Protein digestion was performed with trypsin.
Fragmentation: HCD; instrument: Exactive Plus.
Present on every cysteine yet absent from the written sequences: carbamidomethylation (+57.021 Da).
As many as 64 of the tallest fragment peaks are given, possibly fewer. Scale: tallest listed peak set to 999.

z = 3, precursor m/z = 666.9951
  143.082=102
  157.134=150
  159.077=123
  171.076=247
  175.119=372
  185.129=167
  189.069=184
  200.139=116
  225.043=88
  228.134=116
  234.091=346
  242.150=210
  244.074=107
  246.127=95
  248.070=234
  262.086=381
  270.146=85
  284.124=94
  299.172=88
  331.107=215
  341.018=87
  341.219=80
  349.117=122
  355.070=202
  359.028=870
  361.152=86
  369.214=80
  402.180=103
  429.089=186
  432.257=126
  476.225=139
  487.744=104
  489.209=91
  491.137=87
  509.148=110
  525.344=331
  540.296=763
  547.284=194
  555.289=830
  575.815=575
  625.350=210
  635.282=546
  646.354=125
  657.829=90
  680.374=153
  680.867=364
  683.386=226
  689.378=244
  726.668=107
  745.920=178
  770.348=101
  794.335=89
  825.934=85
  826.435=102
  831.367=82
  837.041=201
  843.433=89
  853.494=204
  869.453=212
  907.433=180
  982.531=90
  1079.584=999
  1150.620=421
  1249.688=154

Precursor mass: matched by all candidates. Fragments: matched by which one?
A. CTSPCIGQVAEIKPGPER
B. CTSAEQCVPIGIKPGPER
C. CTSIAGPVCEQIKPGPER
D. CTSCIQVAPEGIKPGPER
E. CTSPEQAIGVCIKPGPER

CTSCIQVAPEGIKPGPER, choice D. Matches among the b and y ions: 7 for A, 8 for B, 7 for C, 18 for D and 7 for E.

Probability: 0.99
Assignments: y1 +R 175.119, y5 555.289, y6 +K 683.386, y8 +GI 853.494, y9 +E 982.531, y10 +P 1079.584, y10++ 540.296, y11 +A 1150.620, y11++ 575.815, y12 +V 1249.688, y12++ 625.350, y13++ +Q 689.378, y14++ +I 745.920, y15++ +C 825.934, y16++ +S 869.453, b2 +CT 262.086, b3 +S 349.117, b4 +C 509.148, y13-H2O++ 680.374, y13-NH3++ 680.867, b2-H2O 244.074, b3-H2O 331.107, b4-H2O 491.137, a2 234.091, internal QV-CO 200.139, internal QV 228.134, internal IQ 242.150, internal SC 248.070, internal PEG 284.124, internal QVA 299.172, internal IQV 341.219, internal SCI 361.152, internal CIQ 402.180, internal SCIQ 489.209, y15++ iso1 826.435